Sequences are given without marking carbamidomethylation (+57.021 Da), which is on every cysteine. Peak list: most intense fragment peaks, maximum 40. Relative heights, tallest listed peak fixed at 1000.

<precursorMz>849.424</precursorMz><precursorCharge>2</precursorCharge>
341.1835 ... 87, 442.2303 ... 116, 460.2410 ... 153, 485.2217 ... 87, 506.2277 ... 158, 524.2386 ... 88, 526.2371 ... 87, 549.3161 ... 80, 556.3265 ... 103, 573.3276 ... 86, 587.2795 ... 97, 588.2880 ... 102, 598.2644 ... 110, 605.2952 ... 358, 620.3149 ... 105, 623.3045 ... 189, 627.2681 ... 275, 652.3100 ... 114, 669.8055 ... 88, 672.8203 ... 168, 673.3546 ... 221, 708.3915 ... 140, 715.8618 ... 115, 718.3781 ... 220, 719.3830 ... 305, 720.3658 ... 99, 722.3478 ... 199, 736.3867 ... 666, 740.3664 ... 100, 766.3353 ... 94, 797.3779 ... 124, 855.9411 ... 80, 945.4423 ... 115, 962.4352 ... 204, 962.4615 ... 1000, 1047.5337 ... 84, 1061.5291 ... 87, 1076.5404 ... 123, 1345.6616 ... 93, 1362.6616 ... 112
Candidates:
  YTTGTVLPVDGGNSIGF - 90%
Matched intensity: 47%
Measured neutral mass: 1696.833 Da
Order not fixed by the main ion series: Y1-T5, P8-V9, G11-S14, I15-F17
Peaks accounted for:
766.3353 → y8
962.4615 → y10
524.2386 → b5
623.3045 → b6
736.3867 → b7
1047.5337 → b10
1362.6616 → b14
945.4423 → y10-NH3
506.2277 → b5-H2O
605.2952 → b6-H2O
718.3781 → b7-H2O
708.3915 → a7

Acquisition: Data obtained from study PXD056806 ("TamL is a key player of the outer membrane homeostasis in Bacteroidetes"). The biological material was derived from Flavobacterium johnsoniae. The sample: medium: CYE medium. Proteins were proteolysed with trypsin. Acquisition was done on timsTOF Pro.